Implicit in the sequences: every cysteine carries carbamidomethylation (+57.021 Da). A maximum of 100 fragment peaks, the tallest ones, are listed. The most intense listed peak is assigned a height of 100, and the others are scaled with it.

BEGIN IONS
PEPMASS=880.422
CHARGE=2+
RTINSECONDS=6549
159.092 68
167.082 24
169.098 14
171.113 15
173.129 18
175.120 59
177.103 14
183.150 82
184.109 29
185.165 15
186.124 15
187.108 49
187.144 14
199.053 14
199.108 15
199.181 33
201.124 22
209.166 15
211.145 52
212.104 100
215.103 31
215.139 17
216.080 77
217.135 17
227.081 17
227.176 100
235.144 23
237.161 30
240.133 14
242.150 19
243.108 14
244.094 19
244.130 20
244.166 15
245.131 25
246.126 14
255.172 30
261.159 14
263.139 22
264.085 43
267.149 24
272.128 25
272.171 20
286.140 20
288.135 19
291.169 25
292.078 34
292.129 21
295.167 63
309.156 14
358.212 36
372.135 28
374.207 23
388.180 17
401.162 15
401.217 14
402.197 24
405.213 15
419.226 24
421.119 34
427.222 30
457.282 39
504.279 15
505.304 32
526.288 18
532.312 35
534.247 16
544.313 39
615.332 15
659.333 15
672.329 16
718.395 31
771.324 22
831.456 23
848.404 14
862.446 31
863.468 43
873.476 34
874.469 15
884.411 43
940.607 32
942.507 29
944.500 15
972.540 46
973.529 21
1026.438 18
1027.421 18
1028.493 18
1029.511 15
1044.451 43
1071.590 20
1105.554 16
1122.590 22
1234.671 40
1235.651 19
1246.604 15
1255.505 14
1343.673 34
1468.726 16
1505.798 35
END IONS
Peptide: DVADQGGQLCPNPLYL (prob. 90%)
Modifications: only the fixed ones | Bond coverage: 8 of 15 | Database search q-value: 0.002 | Source protein: Very long-chain specific acyl-CoA dehydrogenase, mitochondrial (A0A8R2LU12) | Protein's organism: Bombyx mori | Order not shown by the fragments: D1-V2, Q5-Q8, P11-N12, P13-L14, Y15-L16
Peak assignments: a2 187.108 | b2 215.103 | b3 286.140 | y2 295.167 | b4 401.162 | y4 505.304 | b8 771.324 | b9 884.411 | b10-H2O 1026.438 | b10-NH3 1027.421 | b10 1044.451

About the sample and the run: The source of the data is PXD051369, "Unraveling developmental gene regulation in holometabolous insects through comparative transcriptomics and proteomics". Sample source (organism): Bombyx mori. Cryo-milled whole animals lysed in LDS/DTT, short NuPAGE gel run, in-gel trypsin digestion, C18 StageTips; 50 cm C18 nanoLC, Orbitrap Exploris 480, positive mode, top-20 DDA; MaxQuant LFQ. Proteins were cut into peptides with trypsin. Fragment spectra were generated by HCD and measured on Orbitrap Exploris 480.